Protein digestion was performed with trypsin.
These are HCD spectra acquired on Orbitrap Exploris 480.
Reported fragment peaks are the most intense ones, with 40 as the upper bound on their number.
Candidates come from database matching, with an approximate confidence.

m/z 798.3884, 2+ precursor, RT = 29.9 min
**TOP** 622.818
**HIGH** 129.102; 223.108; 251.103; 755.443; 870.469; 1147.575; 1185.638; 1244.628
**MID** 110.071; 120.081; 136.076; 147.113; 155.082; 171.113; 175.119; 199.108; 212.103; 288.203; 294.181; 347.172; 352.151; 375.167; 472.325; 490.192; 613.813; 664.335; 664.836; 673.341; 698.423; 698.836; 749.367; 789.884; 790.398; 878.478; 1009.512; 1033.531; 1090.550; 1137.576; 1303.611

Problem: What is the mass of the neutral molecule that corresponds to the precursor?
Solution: The m/z less the proton mass (1.00728), all multiplied by 2, is 1594.762 Da.

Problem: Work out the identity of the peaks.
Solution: 175.119 = y1 +R | 288.203 = y2 +L | 472.325 = y4 +AI | 698.423 = y6 +PE | 755.443 = y7 +G | 870.469 = y8 +D | 1033.531 = y9 +Y | 1090.550 = y10 +G | 1147.575 = y11 +G | 1244.628 = y12 +P | 622.818 = y12 2+ | 673.341 = y13 2+ +T | 251.103 = b2 +SY | 352.151 = b3 +T | 613.813 = y12-H2O 2+ | 664.335 = y13-H2O 2+ | 223.108 = a2 | 155.082 = int(PG) | 171.113 = int(TP-CO) | 199.108 = int(TP) | 212.103 = int(PGG) | 375.167 = int(PGGY) | 490.192 = int(PGGYD) | 136.076 = imm(Y) | 664.836 = y13-H2O 2+ 13C

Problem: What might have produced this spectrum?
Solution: SYTPGGYDGPEAILR (near certain)

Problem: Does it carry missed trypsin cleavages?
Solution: None were missed.

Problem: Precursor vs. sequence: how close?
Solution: Calc. m/z 798.3886, error -0.3 ppm.

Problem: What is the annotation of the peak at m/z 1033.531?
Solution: The peak at m/z 1033.531 comes from y9, that is, the last 9 residues (YDGPEAILR), charge 1+.

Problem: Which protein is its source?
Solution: Calcineurin-like phosphoesterase domain-containing protein (Amuc_1081, B2UR22), residues 259 to 273.